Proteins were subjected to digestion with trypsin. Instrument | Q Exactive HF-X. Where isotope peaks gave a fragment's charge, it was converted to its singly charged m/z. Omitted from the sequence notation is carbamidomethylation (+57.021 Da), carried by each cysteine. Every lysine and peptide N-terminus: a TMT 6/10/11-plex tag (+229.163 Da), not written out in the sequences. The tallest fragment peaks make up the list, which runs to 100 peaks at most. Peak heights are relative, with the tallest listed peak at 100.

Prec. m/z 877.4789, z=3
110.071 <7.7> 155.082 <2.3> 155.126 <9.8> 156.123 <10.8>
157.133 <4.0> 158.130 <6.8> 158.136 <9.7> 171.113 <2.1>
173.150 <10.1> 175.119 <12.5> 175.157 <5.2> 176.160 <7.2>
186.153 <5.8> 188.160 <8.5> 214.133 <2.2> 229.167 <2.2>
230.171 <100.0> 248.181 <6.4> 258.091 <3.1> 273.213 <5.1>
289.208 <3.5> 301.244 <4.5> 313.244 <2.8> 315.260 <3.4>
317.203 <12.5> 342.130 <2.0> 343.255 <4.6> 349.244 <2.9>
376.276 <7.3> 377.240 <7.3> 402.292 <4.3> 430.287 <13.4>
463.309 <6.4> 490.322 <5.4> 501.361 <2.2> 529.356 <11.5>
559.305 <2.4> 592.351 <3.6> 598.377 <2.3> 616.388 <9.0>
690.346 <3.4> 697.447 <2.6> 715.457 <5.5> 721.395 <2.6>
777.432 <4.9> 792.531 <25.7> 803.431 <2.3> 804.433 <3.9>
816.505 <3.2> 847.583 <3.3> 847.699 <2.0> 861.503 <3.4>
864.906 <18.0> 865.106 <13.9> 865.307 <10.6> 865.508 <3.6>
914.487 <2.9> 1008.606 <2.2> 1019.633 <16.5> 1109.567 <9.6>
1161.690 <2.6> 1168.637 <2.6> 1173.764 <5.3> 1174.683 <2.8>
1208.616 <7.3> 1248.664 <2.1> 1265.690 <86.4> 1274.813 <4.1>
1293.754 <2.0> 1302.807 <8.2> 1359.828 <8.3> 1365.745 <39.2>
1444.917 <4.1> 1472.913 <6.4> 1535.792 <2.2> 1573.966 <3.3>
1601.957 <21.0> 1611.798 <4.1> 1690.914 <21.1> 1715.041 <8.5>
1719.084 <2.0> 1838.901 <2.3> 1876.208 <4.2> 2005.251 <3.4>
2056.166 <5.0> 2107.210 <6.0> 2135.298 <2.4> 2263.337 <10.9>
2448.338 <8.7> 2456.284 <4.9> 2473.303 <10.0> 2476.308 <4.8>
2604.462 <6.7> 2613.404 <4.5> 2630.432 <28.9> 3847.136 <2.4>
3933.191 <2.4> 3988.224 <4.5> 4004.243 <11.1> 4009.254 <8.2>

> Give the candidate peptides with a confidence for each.
FLKGDSSGDPCTDLFKR
Probability: 99%
Alternatives: none close

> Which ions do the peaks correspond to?
whole tag 230.171, y8 1265.690, b9 1365.745, p 2630.432, y4 792.531, b5 1019.633, y1 175.119, b1 377.240, b2 490.322, y12 1611.798, b3 847.583, a1 349.244, y7 1168.637, b13 1838.901, y6 1008.606, y8-NH3 1248.664